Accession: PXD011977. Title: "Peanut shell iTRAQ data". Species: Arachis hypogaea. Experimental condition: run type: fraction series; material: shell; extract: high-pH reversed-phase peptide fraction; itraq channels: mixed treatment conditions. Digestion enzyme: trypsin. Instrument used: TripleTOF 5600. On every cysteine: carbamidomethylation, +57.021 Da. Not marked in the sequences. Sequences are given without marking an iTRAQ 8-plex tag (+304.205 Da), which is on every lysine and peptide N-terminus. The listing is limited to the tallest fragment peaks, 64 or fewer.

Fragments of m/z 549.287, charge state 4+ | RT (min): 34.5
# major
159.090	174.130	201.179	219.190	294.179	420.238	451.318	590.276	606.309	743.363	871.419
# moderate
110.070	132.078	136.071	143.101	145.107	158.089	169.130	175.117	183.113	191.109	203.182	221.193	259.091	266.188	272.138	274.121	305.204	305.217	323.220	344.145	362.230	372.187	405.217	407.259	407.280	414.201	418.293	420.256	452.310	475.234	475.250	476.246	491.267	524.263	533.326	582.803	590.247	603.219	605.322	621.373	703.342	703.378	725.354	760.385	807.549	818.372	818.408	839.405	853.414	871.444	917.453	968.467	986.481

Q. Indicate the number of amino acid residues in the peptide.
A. 16 residues in total.

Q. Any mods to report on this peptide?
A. The answer is yes: deamidation on N1 and deamidation on N3.

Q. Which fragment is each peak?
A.
590.276: y(4)
294.179: int(PPV)
420.238: b(1)
606.309: b(3)
159.090: immonium W
871.419: b(5)
743.363: b(4)
110.070: immonium H
703.342: y(5)
818.372: y(6)
475.234: y(3)
175.117: y(1)
853.414: b(5)-H2O
968.467: b(6)
917.453: y(7)
344.145: int(DLD)
272.138: y(2)-NH3
372.187: b(4)(2+)
582.803: b(8)(2+)
725.354: b(4)-H2O
524.263: b(7)-H2O(2+)
605.322: y(10)-NH3(2+)

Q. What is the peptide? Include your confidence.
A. N(+0.98)AN(+0.98)HQPPVLVDLDWNR
Reliability: secure, 98%
Next best: none found

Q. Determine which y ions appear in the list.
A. y1, y3, y4, y5, y6 and y7.

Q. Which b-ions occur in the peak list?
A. b1, b3, b4, b5, b6 and b8.

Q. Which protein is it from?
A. Tyrosinase copper-binding domain-containing protein (Ahy_B03g063277, A0A444ZWV1), residues 255 to 270 (other genes whose proteins hold it: 1).

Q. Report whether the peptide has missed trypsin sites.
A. It has none.